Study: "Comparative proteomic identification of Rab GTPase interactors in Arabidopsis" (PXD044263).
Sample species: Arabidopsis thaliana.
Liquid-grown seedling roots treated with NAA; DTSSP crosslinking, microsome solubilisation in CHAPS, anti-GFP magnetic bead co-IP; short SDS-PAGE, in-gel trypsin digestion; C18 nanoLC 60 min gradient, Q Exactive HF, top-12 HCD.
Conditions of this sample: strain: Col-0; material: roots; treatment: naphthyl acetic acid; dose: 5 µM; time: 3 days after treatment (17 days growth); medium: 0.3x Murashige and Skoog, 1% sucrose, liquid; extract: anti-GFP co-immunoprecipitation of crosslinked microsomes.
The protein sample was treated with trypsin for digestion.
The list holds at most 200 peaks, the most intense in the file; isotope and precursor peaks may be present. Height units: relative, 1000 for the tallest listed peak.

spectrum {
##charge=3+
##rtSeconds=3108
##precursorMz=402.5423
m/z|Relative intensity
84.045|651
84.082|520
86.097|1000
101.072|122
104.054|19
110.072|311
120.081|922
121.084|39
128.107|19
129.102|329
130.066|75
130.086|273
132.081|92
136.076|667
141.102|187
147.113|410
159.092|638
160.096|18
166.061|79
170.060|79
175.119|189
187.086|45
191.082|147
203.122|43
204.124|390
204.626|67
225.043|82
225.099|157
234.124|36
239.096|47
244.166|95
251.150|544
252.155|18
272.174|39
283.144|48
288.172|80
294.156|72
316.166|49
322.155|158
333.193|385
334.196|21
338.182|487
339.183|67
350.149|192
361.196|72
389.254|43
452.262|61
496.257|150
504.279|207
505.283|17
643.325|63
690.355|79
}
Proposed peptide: IHSPQFYWK
Est. probability: 99%
PTMs: none
Formula: C60H80N14O13
Monoisotopic mass: 1204.6029 Da
Mass error: +1.8 ppm
Measured neutral mass: 1204.605 Da
Identified fragments: 86.097 [Imm-L/I]; 120.081 [Imm-F]; 136.076 [Imm-Y]; 84.045 [Imm-Q-NH3]; 159.092 [Imm-W]; 251.150 [b2]; 84.082 [Imm-K-NH3]; 338.182 [b3]; 147.113 [y1]; 333.193 [y2]; 129.102 [y1-H2O]; 110.072 [Imm-H]; 130.086 [y1-NH3]; 350.149 [int YW]; 322.155 [int YW-CO]; 225.099 [int HS]; 496.257 [y3]; 101.072 [Imm-Q]; 339.183 [b3 isotope]; 643.325 [y4]; 316.166 [y2-NH3]; 121.084 [Imm-F isotope]; 334.196 [y2 isotope]; 160.096 [Imm-W isotope]; 252.155 [b2 isotope]